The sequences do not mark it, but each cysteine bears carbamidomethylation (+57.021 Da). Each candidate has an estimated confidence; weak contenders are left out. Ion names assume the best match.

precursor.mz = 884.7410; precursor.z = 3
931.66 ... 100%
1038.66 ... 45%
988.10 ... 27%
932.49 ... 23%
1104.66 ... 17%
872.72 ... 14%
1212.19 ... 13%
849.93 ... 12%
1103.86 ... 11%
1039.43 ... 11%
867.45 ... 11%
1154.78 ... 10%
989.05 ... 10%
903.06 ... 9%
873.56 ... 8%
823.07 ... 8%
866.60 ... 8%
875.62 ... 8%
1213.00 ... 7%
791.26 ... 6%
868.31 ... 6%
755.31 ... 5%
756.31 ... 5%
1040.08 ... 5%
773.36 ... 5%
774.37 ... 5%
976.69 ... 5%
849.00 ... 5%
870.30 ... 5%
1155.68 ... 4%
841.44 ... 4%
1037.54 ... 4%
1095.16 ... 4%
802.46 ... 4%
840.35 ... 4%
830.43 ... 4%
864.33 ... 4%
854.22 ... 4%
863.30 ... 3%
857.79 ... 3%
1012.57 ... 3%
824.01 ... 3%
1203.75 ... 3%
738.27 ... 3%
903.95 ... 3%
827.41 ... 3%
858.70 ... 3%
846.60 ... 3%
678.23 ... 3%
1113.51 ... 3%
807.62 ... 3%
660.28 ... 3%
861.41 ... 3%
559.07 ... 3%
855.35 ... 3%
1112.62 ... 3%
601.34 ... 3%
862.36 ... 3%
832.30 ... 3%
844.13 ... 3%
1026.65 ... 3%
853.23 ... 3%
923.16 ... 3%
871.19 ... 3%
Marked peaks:
827.41 y7
1037.54 y9
823.07 y14++
903.06 y15++
931.66 y16++
988.10 y17++
1038.66 y18++
1103.86 y19++
1154.78 y20++
1212.19 y21++
678.23 b6
791.26 b7
660.28 b6-H2O
773.36 b7-H2O
Candidates:
* NDDTMTIGCCGLNYPIHSLELTK	90%
Calculated monoisotopic mass: 2651.2030 Da

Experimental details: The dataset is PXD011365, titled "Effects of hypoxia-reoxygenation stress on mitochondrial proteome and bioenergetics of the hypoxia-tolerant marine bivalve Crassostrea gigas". This one is from Magallana gigas. Enzymatic digestion was performed using trypsin. The fragment scans are low resolution (about ±0.5 m/z).